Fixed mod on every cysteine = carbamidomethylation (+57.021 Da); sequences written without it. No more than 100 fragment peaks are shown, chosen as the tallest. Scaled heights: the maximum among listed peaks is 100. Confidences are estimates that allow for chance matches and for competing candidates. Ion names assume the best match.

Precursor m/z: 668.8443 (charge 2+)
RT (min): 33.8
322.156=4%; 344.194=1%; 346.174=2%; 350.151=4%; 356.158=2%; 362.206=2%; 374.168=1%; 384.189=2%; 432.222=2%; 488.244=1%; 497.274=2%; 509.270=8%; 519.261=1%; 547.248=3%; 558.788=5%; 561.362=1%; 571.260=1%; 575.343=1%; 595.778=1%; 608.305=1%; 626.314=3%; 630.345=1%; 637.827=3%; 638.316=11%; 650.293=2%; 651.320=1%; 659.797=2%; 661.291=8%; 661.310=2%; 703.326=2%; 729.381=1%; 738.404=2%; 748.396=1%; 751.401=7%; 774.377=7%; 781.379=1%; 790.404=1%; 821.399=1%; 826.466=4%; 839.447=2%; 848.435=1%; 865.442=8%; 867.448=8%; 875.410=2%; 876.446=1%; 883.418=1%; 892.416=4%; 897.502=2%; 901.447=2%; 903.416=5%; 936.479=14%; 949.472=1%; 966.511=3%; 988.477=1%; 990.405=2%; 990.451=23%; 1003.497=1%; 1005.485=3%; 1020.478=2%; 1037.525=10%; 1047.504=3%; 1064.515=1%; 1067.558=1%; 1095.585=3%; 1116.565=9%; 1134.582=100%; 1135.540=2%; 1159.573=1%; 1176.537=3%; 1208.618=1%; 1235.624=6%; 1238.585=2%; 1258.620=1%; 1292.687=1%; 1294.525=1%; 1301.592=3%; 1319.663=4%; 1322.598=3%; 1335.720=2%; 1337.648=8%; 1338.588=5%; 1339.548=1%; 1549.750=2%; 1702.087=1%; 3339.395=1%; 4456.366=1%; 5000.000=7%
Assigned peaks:
mz,ion
362.206,y3 +QSK
509.270,y4 +F
638.316,y5 +E
751.401,y6 +L
865.442,y7 +N
936.479,y8 +A
1037.525,y9 +T
519.261,y9++
1134.582,y10 +P
1235.624,y11 +T
344.194,y3-H2O
1116.565,y10-H2O
558.788,y10-H2O++
384.189,PTAN internal
497.274,PTANL internal
626.314,PTANLE internal
Interpretation: TTPTANLEFQSK (0.99)
Mods: none | Cleavages seen: 9 of 11 | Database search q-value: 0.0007 | Order not shown by the fragments: Q10-K12

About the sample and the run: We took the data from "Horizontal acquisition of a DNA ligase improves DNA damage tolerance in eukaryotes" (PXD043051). The biological material was derived from Adineta vaga. Sample details: material: whole animal soluble protein extract. Proteins were digested with trypsin. Instrument of acquisition: timsTOF Pro.